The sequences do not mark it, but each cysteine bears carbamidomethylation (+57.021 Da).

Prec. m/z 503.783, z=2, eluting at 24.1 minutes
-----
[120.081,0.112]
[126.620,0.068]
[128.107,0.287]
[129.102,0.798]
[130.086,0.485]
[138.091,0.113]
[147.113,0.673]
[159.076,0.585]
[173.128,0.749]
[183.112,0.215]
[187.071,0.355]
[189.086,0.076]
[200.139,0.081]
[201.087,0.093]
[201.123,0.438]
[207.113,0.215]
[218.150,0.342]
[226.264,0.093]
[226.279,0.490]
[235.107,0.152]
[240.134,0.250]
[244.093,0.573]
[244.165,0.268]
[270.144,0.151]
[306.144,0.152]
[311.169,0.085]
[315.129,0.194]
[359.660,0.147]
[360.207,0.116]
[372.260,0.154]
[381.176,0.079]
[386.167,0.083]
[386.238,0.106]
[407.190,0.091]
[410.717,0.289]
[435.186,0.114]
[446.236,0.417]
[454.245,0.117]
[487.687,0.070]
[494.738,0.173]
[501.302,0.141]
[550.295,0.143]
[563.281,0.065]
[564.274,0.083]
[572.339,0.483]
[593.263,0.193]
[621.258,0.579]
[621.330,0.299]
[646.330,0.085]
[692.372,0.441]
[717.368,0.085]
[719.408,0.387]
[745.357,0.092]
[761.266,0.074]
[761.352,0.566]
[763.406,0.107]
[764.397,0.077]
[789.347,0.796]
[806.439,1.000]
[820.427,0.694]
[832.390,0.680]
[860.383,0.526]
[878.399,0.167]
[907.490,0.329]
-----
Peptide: VTSFAEKPK
Confidence: 99%
Lower-ranked matches: nothing close
Modified residues: none; Monoisotopic mass: 1005.5495 Da; Intensity explained: 38%; Backbone bonds with an ion: 8 of 8; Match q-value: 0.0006; Protein match: Glucose-1-phosphate adenylyltransferase (CHLRE_13g567950v5, A0A2K3CZF3); Protein positions: 254-262; Species: Chlamydomonas reinhardtii; Measured neutral mass: 1005.551 Da; Order not fixed by the main ion series: none
Matched peaks:
147.113 y1+
244.165 y2+
372.260 y3+
501.302 y4+
572.339 y5+
719.408 y6+
360.207 y6++
806.439 y7+
907.490 y8+
454.245 y8++
201.123 b2+
129.102 y1-H2O+
130.086 y1-NH3+
183.112 b2-H2O+
270.144 b3-H2O+
173.128 a2+
306.144 internal SFA
407.190 internal TSFA
435.186 internal SFAE
120.081 F immonium

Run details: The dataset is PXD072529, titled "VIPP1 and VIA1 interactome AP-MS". The study covers Synechocystis sp. PCC 6803 and Chlamydomonas reinhardtii. Experimental condition: extract: co-immunoprecipitation eluate, in-gel trypsin digest. Protease used: trypsin. Fragmentation type: HCD.